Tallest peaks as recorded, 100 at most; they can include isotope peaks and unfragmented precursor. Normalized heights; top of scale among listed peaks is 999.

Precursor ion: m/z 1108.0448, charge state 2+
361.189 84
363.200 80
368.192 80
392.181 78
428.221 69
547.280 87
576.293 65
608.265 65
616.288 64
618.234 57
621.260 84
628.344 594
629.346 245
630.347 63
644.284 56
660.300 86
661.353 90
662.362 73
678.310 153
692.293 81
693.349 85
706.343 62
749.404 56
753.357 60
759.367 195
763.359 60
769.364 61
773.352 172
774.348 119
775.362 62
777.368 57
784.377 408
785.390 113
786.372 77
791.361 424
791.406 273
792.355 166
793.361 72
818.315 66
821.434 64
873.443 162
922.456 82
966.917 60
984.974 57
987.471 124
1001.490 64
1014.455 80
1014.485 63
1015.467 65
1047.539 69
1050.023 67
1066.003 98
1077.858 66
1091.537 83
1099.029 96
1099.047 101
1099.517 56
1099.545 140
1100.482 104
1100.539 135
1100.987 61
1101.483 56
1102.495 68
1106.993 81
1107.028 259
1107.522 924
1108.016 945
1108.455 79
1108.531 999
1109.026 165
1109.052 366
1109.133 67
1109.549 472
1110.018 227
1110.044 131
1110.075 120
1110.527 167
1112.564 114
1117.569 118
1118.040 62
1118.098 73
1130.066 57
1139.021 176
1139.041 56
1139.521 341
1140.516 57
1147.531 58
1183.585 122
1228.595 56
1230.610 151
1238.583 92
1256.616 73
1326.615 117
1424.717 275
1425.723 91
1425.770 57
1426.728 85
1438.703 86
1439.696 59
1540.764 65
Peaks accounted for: 791.361 [b8], 784.377 [y6], 1424.717 [y12], 987.471 [b10], 1183.585 [b12-H2O], 1099.029 [prec-H2O++], 1425.723 [y12 13C], 1426.728 [y12 13C2], 1014.455 [y8], 1015.467 [y8 13C], 616.288 [y4], 763.359 [a8], 1228.595 [y10]
Candidate: AVAGEFSEPVTLETPAFM[+15.9949]FR
Estimated probability: 90%
Alternative assignments: none
Mods: oxidation on M18 | Elemental formula: C101H151N23O31S | Explained intensity: 14% | Cleavages seen: 5 of 19 | From protein: Fibronectin type III and SPRY domain-containing protein 1 (FSD1, Q9BTV5) | Residues: 252-271 | Taxon: Homo sapiens | Neutral mass: 2214.075 Da
Probably mixed in: DLYANTVLSGGTTMYPGIADR, 2+, precursor 1108.04. Ions: 392.181 [b3], 678.310 [b6], 777.368 [b7], 791.406 [y7], 1091.537 [b11], 1238.583 [y12]

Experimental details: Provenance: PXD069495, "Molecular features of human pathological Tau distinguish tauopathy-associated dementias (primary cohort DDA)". Sample species: Homo sapiens. The sample: material: cerebral cortex; clinical group: Alzheimer disease; extract: sarkosyl-insoluble fraction. The protease used was trypsin. Acquisition instrument: timsTOF Pro.